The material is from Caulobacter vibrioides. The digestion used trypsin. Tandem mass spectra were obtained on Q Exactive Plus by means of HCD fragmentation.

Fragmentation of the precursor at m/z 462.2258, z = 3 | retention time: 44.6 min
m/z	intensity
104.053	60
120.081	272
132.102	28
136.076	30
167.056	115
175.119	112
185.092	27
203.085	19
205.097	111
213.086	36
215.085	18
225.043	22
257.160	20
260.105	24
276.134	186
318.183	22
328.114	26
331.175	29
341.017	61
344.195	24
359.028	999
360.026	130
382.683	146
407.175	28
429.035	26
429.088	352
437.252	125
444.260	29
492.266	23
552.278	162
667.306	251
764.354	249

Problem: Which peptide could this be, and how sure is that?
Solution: FGAMLTPDDYVR 0.99

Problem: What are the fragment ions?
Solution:
- F immonium, 120.081
- y(5), 667.306
- y(6), 764.354
- b(3), 276.134
- y(4), 552.278
- y(6)++, 382.683
- y(3), 437.252
- y(1), 175.119
- b(2), 205.097
- M immonium, 104.053
- internal PD, 213.086
- Y immonium, 136.076
- b(4), 407.175
- internal PD-CO, 185.092
- internal PDD, 328.114
- internal GAM, 260.105
- y(2)-NH3, 257.160
- internal AM, 203.085

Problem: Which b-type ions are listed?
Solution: b2, b3 and b4.